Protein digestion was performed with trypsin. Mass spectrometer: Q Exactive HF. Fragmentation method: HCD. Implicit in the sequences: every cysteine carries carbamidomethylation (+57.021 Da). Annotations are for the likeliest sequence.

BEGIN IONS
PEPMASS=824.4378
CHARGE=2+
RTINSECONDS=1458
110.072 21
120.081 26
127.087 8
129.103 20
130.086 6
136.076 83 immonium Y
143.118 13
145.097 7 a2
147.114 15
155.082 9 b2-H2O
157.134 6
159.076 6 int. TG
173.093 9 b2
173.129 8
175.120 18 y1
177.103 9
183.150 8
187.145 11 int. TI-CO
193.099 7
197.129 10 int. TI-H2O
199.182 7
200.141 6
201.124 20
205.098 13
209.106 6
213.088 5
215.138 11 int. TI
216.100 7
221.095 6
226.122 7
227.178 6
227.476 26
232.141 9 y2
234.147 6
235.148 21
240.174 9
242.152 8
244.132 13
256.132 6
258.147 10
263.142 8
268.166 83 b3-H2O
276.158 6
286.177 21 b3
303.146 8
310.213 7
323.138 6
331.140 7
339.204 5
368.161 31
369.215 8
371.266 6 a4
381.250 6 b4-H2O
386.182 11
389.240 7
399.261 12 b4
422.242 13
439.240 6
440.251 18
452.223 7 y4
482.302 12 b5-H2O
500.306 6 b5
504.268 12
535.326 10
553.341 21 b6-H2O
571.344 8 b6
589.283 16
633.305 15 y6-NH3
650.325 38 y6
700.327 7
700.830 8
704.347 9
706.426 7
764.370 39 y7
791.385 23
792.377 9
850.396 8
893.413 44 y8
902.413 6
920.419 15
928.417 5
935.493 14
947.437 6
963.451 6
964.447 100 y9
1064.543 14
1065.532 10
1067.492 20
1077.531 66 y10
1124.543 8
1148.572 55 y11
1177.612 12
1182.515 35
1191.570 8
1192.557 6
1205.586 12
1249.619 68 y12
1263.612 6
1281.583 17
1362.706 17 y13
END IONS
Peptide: ATILTAIAENPTGYGR (confident)
Modified residues: none | Theoretical neutral mass: 1646.8628 Da | Precursor mass error: -1.1 ppm | Share of listed intensity explained: 50% | Backbone bonds with an ion: 12 of 15